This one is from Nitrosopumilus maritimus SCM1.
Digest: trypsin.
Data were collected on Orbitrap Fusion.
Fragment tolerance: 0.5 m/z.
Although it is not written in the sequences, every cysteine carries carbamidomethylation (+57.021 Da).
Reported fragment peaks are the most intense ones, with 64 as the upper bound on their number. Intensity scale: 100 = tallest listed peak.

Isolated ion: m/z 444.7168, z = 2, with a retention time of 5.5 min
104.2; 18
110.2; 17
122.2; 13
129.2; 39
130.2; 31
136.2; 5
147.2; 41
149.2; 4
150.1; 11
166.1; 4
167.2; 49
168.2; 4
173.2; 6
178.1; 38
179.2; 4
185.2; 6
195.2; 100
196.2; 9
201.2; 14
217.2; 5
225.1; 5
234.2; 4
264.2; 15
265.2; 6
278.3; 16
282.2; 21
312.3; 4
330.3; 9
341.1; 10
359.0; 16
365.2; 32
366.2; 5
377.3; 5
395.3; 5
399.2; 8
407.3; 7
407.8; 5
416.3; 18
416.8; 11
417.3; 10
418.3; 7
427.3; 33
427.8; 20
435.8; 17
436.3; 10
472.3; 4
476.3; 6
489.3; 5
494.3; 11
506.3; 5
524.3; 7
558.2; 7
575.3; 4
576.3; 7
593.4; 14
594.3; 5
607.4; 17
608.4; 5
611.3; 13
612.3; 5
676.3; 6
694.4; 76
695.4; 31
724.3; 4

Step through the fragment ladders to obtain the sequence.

The neutral mass calculated from the precursor m/z 444.7168 and charge 2+ is 887.419 Da.

y series read C-terminus first; origin at water plus a proton (19.018):
y1 147.2: +128.2 = K/Q
y2 278.3: +131.1 = M
y3 365.2: +86.9 = S
y4 494.3: +129.1 = E
y5 607.4: +113.1 = L/I
y6 694.4: +87.0 = S
What remains between the final y ion and the whole peptide (MH+)? 194.0 = a gap that fits G + H, or P + P (order open)

b ladder, starting at 1.007 for a proton, read from the N-terminus:
b2 195.2: +194.2 = a gap that fits G + H, or P + P (order open)
b3 282.2: +87.0 = S
b4 395.3: +113.1 = L/I
b5 524.3: +129.0 = E
b6 611.3: +87.0 = S
Difference between MH+ less water and the last b ion: 259.1 = a gap that fits C(+57.02) + V, or K/Q + M (order open)

Putting the steps together: [194.2]SLESM(K/Q). This is not a full sequence. L is written for L/I.

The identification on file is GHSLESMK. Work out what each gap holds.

The gap of 194.2 is GH, calculated 194.080.
Calculated mass 887.417 Da; observed 887.419 Da.

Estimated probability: 0.99
Matched peaks:
- 104.2: immonium M
- 110.2: immonium H
- 129.2: y1-H2O
- 147.2: y1
- 167.2: a2
- 195.2: b2
- 264.2: b3-H2O
- 278.3: y2
- 282.2: b3
- 365.2: y3
- 366.2: y3 M+1
- 377.3: b4-H2O
- 395.3: b4
- 416.3: y7 2+
- 435.8: p-H2O 2+
- 476.3: y4-H2O
- 494.3: y4
- 506.3: b5-H2O
- 524.3: b5
- 593.4: b6-H2O
- 594.3: b6-H2O M+1
- 607.4: y5
- 608.4: y5 M+1
- 611.3: b6
- 612.3: b6 M+1
- 676.3: y6-H2O
- 694.4: y6
- 695.4: y6 M+1
- 724.3: b7-H2O